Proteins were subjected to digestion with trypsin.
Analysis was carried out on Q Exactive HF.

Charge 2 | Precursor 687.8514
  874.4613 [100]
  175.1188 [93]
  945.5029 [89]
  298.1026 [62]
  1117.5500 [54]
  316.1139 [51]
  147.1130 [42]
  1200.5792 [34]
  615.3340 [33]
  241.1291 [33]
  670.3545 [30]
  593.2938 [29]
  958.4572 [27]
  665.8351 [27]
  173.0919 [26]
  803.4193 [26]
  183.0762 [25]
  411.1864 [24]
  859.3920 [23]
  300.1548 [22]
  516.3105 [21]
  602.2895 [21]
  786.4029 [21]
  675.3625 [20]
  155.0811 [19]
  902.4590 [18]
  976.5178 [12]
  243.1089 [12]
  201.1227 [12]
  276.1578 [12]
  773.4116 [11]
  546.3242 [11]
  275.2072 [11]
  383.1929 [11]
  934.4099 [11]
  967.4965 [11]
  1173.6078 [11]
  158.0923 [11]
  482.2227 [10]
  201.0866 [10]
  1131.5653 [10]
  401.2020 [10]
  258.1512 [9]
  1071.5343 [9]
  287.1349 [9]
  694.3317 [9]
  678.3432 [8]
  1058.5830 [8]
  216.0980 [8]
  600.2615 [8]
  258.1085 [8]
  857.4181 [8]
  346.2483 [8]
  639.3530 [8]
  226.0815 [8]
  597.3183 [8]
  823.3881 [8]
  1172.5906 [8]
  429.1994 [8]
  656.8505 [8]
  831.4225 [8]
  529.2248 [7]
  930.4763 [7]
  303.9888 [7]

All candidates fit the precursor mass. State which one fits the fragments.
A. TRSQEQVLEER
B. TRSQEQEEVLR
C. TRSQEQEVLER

C, i.e. TRSQEQEVLER. In terms of matched b and y ions, the counts are 8 for A, 9 for B and 11 for C.

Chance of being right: 98%
Assigned peaks: y1 = 175.1188, y4 = 516.3105, y6 = 773.4116, y7 = 902.4590, y9 = 1117.5500, b2 = 258.1512, b5 = 602.2895, b7 = 859.3920, b8 = 958.4572, b9 = 1071.5343, b10 = 1200.5792, y1-NH3 = 158.0923, y2-NH3 = 287.1349, b2-NH3 = 241.1291, a10 = 1172.5906
Probably mixed in: EADLAAQEEAAKK/2 at m/z 687.35, with y1 = 147.1130, b2 = 201.0866, y2 = 275.2072, b3 = 316.1139, b4 = 429.1994, y5 = 546.3242, y6 = 675.3625, y7 = 803.4193, y8 = 874.4613, y9 = 945.5029, y10 = 1058.5830, y11 = 1173.6078